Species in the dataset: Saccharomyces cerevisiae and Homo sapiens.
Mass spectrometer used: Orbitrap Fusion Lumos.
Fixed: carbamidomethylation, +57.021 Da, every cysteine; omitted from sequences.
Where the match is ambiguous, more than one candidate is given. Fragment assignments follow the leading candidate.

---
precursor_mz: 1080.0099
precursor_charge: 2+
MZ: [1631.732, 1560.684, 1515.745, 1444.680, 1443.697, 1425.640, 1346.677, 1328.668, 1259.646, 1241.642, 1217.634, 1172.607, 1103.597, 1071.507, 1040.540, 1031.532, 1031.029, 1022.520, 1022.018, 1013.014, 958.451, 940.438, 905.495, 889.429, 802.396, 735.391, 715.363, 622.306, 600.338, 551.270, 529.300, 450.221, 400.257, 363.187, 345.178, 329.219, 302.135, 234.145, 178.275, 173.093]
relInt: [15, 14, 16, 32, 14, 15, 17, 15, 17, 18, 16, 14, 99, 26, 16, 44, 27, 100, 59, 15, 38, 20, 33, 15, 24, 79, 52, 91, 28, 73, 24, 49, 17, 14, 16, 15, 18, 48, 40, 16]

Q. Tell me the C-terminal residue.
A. It is lysine (K).

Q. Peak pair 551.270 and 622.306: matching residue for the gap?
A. Spacing 71.036 -> alanine (A), residue mass 71.037.

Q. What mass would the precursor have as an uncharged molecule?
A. 2158.005 Da, which is the difference m/z − 1.00728 multiplied by 2.

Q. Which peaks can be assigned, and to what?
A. 234.145 y2, 363.187 y3, 450.221 y4, 551.270 y5, 622.306 y6, 735.391 y7, 905.495 y9, 1103.597 y11, 329.219 b3, 400.257 b4, 529.300 b5, 600.338 b6, 715.363 b7, 802.396 b8, 889.429 b9, 345.178 y3-H2O, 1259.646 y13-H3PO4, 1346.677 y14-H3PO4, 958.451 b10-H3PO4, 1031.029 p-H3PO4^2, 1071.507 p-NH3^2, 173.093 int(TA), 302.135 int(TAE), 1031.532 p-H3PO4^2 M+1

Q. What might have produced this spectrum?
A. KVTAEADSSS[Phospho]PTGILATSESK
Estimated confidence: firm, 98%

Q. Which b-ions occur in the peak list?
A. b3, b4, b5, b6, b7, b8 and b9.

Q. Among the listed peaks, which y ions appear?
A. y2, y3, y4, y5, y6, y7, y9 and y11.